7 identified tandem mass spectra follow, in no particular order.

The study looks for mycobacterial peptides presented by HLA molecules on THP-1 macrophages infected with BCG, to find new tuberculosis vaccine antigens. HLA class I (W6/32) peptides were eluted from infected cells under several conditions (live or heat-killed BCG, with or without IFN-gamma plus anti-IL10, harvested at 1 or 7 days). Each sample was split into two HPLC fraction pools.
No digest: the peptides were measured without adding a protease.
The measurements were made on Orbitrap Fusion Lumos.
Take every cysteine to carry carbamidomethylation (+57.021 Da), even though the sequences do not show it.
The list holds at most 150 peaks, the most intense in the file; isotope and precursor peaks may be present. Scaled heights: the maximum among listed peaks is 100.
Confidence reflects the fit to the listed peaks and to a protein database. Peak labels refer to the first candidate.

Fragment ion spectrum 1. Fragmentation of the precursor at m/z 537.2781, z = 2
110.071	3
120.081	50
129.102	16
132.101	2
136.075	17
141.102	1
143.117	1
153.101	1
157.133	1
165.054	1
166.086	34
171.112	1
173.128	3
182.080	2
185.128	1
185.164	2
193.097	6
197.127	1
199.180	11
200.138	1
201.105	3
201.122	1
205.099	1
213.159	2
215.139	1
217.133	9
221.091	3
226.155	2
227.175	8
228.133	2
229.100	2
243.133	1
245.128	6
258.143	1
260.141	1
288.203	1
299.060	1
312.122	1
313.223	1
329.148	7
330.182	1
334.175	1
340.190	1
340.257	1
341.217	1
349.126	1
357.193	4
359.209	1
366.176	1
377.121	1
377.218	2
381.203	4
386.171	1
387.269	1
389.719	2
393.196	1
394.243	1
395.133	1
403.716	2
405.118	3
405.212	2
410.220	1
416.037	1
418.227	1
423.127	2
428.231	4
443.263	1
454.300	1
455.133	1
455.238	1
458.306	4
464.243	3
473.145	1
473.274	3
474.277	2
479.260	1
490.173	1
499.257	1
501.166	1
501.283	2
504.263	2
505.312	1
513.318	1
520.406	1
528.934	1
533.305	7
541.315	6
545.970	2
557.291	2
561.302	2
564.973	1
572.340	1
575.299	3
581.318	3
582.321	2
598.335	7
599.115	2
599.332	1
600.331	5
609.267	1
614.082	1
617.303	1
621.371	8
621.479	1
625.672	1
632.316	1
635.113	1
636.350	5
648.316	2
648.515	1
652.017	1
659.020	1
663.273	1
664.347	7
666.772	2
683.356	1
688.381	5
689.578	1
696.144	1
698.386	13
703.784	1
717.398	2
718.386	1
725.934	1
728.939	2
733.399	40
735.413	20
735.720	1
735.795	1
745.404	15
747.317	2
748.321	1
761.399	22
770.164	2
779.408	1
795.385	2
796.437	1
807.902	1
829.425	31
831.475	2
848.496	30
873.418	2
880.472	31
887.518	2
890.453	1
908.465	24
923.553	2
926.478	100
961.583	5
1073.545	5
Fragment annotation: 166.086 y1+ +F, 329.148 y2+ +Y, 386.171 y3+ +G, 499.257 y4+ +L, 698.386 y6+ +KA, 829.425 y7+ +M, 926.478 y8+ +P, 245.128 b2+ +FP, 504.263 b4+ +MK, 575.299 b5+ +A, 688.381 b6+ +L, 745.404 b7+ +G, 908.465 b8+ +Y, 557.291 b5-H2O+, 890.453 b8-H2O+, 217.133 a2+, 880.472 a8+, 1073.545 precursor+, 143.117 internal LG-CO, 157.133 internal AL-CO, 171.112 internal LG, 185.128 internal AL, 193.097 internal GY-CO, 200.138 internal KA, 201.105 internal PM-CO, 221.091 internal GY, 229.100 internal PM, 260.141 internal MK, 313.223 internal KAL, 334.175 internal LGY, 357.193 internal PMK, 405.212 internal ALGY, 428.231 internal PMKA, 541.315 internal PMKAL, 598.335 internal PMKALG, 120.081 immonium F, 136.075 immonium Y
Interpretation: FPMKALGYF (very strong, 99%)
Chemical formula: C54H76N10O11S | Theoretical neutral mass: 1072.5416 Da | Mass error: +0.1 ppm | From protein: Dynamin-like GTPase OPA1, mitochondrial (OPA1, O60313)

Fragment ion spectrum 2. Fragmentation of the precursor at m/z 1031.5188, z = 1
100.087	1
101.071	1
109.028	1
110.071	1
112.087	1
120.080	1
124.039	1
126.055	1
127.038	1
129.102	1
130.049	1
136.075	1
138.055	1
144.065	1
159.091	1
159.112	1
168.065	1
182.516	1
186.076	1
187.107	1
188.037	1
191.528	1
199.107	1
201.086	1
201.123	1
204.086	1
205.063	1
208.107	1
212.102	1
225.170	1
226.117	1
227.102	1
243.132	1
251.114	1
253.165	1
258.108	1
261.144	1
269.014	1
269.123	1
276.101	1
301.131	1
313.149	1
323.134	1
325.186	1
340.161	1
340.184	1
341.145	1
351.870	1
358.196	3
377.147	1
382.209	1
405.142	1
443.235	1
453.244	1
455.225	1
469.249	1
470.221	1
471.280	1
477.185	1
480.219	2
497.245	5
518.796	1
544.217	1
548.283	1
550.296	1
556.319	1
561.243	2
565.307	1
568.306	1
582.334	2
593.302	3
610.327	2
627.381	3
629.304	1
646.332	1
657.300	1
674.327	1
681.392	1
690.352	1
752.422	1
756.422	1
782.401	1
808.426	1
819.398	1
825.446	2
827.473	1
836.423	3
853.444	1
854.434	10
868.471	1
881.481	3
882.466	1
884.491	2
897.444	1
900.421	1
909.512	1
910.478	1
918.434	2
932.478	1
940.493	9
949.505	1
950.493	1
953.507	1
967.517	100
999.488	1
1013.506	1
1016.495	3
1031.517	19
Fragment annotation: 261.144 y2+ +EL, 358.196 y3+ +P, 471.280 y4+ +I, 627.381 y5+ +R, 756.422 y6+ +E, 827.473 y7+ +A, 205.063 b2+ +GM(+15.99), 276.101 b3+ +A, 405.142 b4+ +E, 561.243 b5+ +R, 674.327 b6+ +I, 900.421 b8+ +PE, 243.132 y2-H2O+, 340.184 y3-H2O+, 212.102 b3-CH4SO+, 341.145 b4-CH4SO+, 497.245 b5-CH4SO+, 544.217 b5-NH3+, 610.327 b6-CH4SO+, 657.300 b6-NH3+, 836.423 b8-CH4SO+, 377.147 a4+, 646.332 a6+, 967.517 precursor-CH4SO+, 1013.506 precursor-H2O+, 1031.517 precursor+, 112.087 immonium R-NH3
Interpretation: GM(+15.99)AERIPEL (strong, 90%)
Chemical formula: C43H74N12O15S | Theoretical neutral mass: 1030.5117 Da | Mass error: -0.2 ppm | From protein: Fatty acid CoA ligase Acsl3 (ACSL3, O95573)

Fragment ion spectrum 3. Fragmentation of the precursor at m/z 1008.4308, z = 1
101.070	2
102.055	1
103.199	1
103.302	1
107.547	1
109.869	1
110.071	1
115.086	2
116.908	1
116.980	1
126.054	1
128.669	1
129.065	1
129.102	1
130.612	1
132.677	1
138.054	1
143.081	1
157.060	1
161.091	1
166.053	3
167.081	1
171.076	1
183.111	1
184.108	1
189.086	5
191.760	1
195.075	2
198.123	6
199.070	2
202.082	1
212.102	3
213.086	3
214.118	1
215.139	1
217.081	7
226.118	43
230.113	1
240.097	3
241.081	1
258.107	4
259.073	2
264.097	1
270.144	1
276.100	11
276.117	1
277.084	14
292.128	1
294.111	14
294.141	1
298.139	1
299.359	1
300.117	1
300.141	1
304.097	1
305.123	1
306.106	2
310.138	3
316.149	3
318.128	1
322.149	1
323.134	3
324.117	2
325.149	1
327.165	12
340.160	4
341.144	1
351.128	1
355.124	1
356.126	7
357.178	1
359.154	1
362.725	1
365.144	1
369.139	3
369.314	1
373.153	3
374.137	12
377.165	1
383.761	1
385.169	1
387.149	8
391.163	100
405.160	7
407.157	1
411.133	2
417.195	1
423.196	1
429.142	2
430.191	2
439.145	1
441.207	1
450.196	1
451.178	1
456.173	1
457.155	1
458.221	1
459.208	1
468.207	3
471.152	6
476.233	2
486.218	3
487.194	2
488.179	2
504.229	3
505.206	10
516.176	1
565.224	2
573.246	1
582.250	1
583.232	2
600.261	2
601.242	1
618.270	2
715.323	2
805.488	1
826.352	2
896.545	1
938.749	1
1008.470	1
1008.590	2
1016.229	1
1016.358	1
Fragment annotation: 166.053 y1+ +M(+15.99), 294.111 y2+ +Q, 391.163 y3+ +P, 505.206 y4+ +N, 189.086 b2+ +ST, 276.117 b3+ +S, 405.160 b4+ +E, 504.229 b5+ +V, 618.270 b6+ +N, 715.323 b7+ +P, 230.113 y2-CH4SO+, 276.100 y2-H2O+, 327.165 y3-CH4SO+, 373.153 y3-H2O+, 441.207 y4-CH4SO+, 487.194 y4-H2O+, 488.179 y4-NH3+, 387.149 b4-H2O+, 486.218 b5-H2O+, 600.261 b6-H2O+, 601.242 b6-NH3+, 826.352 b8-NH3+, 161.091 a2+, 377.165 a4+, 476.233 a5+, 184.108 internal NP-CO, 198.123 internal PQ-CO, 199.070 internal SE-H2O, 212.102 internal NP, 214.118 internal VN, 217.081 internal SE, 226.118 internal PQ, 298.139 internal SEV-H2O, 300.117 internal TSE-H2O, 316.149 internal SEV, 318.128 internal TSE, 340.160 internal NPQ, 417.195 internal TSEV, 430.191 internal SEVN, 101.070 immonium Q, 102.055 immonium E
Interpretation: STSEVNPQM(+15.99) (very strong, 99%)
Chemical formula: C39H65N11O18S | Theoretical neutral mass: 1007.4230 Da | Mass error: +0.5 ppm | From protein: Serine/threonine-protein kinase LATS1 (LATS1, O95835)

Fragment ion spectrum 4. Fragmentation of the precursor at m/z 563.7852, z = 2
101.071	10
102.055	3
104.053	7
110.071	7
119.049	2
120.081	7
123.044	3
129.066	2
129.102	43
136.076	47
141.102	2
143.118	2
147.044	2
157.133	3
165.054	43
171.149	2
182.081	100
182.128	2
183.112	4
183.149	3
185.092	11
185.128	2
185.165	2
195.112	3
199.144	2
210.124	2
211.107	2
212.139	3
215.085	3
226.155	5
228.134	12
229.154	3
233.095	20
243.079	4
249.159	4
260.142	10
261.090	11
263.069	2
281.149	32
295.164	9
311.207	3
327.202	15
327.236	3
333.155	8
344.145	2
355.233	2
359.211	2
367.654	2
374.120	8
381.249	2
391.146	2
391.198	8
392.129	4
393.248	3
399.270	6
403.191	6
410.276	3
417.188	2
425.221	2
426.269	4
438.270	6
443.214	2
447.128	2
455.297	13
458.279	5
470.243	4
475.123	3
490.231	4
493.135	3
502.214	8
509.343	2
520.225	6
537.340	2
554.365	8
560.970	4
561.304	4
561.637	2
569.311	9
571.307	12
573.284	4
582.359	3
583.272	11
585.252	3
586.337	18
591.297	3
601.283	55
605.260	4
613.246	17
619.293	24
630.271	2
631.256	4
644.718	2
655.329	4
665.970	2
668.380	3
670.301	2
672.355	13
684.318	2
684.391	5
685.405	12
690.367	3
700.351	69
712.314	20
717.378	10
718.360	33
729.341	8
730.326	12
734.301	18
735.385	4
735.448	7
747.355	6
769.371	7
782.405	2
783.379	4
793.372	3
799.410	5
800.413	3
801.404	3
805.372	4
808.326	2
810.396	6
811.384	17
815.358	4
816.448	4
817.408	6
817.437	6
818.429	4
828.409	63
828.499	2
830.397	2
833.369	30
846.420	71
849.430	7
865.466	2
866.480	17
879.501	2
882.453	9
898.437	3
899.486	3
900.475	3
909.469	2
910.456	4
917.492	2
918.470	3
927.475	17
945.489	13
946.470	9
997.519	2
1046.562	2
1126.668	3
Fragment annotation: 182.081 y1+ +Y, 281.149 y2+ +V, 866.480 y7+, 997.519 y8+ +M, 261.090 b2+ +EM, 392.129 b3+ +M, 520.225 b4+ +K, 619.293 b5+ +V, 718.360 b6+ +V, 846.420 b7+ +Q, 945.489 b8+ +V, 391.198 y3-H2O+, 243.079 b2-H2O+, 374.120 b3-H2O+, 502.214 b4-H2O+, 601.283 b5-H2O+, 700.351 b6-H2O+, 828.409 b7-H2O+, 927.475 b8-H2O+, 102.055 a1+, 233.095 a2+, 591.297 a5+, 690.367 a6+, 818.429 a7+, 917.492 a8+, 171.149 internal VV-CO, 199.144 internal VV, 228.134 internal VQ, 260.142 internal MK, 327.202 internal VVQ, 327.236 internal KVV, 359.211 internal MKV, 426.269 internal VVQV, 455.297 internal KVVQ, 458.279 internal MKVV, 101.071 immonium Q, 104.053 immonium M, 136.076 immonium Y
Interpretation: EMMKVVQVY (very strong, 99%)
Chemical formula: C50H83N11O14S2 | Theoretical neutral mass: 1125.5562 Da | Mass error: -0.3 ppm | From protein: E3 ubiquitin-protein ligase TRIM33 (TRIM33, Q9UPN9)

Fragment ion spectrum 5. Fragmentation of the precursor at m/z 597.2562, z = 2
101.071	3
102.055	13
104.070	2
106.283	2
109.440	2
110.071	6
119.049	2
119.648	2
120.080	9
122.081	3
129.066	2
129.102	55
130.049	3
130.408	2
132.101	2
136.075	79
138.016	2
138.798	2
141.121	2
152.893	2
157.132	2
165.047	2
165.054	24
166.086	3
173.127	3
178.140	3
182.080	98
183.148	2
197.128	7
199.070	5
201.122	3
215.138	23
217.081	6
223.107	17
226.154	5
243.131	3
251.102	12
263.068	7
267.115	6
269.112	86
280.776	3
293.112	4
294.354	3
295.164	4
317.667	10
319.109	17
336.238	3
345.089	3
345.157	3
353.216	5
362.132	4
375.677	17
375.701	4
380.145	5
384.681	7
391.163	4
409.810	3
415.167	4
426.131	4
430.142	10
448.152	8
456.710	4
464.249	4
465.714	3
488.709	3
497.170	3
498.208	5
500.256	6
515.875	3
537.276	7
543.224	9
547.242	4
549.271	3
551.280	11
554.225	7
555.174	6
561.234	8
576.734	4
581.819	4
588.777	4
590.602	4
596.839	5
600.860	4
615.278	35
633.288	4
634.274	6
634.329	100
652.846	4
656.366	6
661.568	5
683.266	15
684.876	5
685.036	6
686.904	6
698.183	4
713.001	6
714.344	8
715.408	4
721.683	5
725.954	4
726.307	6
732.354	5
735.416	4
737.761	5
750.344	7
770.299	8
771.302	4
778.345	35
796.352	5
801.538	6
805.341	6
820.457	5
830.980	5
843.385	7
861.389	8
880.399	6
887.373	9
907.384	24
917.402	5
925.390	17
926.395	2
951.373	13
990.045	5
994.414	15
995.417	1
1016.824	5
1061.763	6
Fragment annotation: 182.080 y1+ +Y, 269.112 y2+ +S, 951.373 y7+, 243.131 b2+ +EL, 633.288 b5+ +KM(+15.99)D, 796.352 b6+ +Y, 925.390 b7+ +E, 251.102 y2-H2O+, 380.145 y3-H2O+, 887.373 y7-CH4SO+, 353.216 b3-H2O+, 500.256 b4-H2O+, 615.278 b5-H2O+, 732.354 b6-CH4SO+, 778.345 b6-H2O+, 861.389 b7-CH4SO+, 907.384 b7-H2O+, 994.414 b8-H2O+, 498.208 b8-NH3++, 102.055 a1+, 215.138 a2+, 199.070 internal ES-H2O, 217.081 internal ES, 263.068 internal M(+15.99)D, 293.112 internal YE, 391.163 internal KM(+15.99)D, 426.131 internal M(+15.99)DY, 554.225 internal KM(+15.99)DY, 555.174 internal M(+15.99)DYE, 136.075 immonium Y, 926.395 b7+ 13C, 995.417 b8-H2O+ 13C
Interpretation: ELKM(+15.99)DYESY (very strong, 99%)
Chemical formula: C52H76N10O20S | Theoretical neutral mass: 1192.4958 Da | Mass error: +1.7 ppm | From protein: Dynein axonemal intermediate chain 3 (DNAI3, Q8IWG1)

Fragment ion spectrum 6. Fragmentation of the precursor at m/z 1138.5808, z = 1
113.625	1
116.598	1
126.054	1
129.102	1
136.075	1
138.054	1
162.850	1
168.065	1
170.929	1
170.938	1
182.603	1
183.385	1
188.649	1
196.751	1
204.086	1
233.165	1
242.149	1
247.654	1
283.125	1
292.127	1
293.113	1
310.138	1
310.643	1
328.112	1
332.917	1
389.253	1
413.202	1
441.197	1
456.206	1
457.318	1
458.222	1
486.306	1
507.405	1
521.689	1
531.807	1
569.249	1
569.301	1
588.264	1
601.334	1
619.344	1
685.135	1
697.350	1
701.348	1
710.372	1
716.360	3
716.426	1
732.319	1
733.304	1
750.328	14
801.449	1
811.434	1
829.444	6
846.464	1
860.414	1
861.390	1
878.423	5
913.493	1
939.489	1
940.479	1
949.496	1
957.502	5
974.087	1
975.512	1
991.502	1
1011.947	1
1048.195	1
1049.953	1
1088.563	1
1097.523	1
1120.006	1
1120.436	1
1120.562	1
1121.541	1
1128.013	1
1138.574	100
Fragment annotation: 310.138 y2+ +QY, 750.328 y6+, 878.423 y7+ +K, 991.502 y8+ +L, 389.253 b3+ +FLK, 486.306 b4+ +P, 601.334 b5+ +D, 716.360 b6+ +D, 829.444 b7+ +I, 957.502 b8+ +Q, 292.127 y2-H2O+, 732.319 y6-H2O+, 733.304 y6-NH3+, 860.414 y7-H2O+, 861.390 y7-NH3+, 811.434 b7-H2O+, 939.489 b8-H2O+, 940.479 b8-NH3+, 233.165 a2+, 801.449 a7+, 1120.562 precursor-H2O+, 1121.541 precursor-NH3+, 1138.574 precursor+, 242.149 internal IQ, 328.112 internal PDD, 441.197 internal PDDI, 456.206 internal KPDD, 136.075 immonium Y
Interpretation: FLKPDDIQY (very strong, 99%)
Chemical formula: C54H79N11O16 | Theoretical neutral mass: 1137.5706 Da | Mass error: +2.5 ppm | From protein: Splicing factor 3B subunit 1 (SF3B1, O75533)

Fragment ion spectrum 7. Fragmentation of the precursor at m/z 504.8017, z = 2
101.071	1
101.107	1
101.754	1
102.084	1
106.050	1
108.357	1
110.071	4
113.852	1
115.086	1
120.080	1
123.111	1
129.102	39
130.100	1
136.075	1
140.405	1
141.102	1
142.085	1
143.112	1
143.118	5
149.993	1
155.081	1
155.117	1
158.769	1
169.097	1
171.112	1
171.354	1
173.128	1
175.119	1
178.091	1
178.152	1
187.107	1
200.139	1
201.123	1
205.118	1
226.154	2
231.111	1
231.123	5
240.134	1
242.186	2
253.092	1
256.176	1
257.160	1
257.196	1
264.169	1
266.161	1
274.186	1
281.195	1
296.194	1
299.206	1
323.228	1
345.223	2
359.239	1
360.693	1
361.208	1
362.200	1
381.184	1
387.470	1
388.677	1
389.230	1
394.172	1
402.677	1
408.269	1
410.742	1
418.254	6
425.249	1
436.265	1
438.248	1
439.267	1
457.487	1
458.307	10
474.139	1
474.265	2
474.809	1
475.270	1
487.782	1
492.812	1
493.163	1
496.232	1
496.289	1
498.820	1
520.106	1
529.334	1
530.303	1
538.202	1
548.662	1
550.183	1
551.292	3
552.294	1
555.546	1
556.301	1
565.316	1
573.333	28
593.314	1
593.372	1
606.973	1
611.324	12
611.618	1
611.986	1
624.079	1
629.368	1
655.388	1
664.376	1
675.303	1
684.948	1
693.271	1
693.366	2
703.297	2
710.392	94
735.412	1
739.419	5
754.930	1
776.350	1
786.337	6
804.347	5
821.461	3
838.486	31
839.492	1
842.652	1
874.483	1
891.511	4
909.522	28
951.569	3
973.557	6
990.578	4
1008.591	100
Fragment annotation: 274.186 y2+ +RV, 345.223 y3+ +A, 458.307 y4+ +I, 573.333 y5+ +D, 710.392 y6+ +H, 838.486 y7+ +K, 951.569 y8+ +L, 171.112 b2+ +GL, 299.206 b3+ +K, 436.265 b4+ +H, 551.292 b5+ +D, 664.376 b6+ +I, 735.412 b7+ +A, 891.511 b8+ +R, 256.176 y2-H2O+, 257.160 y2-NH3+, 556.301 y5-NH3+, 693.366 y6-NH3+, 821.461 y7-NH3+, 410.742 y7-H2O++, 281.195 b3-H2O+, 418.254 b4-H2O+, 874.483 b8-NH3+, 143.118 a2+, 408.269 a4+, 496.289 precursor-NH3++, 1008.591 precursor+, 242.186 internal LK, 253.092 internal HD, 266.161 internal KH, 381.184 internal KHD, 101.107 immonium K, 110.071 immonium H, 552.294 b5+ 13C, 839.492 y7+ 13C
Interpretation: GLKHDIARV (very strong, 99%)
Chemical formula: C44H77N15O12 | Theoretical neutral mass: 1007.5876 Da | Mass error: +1.2 ppm | From protein: C-type lectin domain family 17, member A (CLEC17A, Q6ZS10)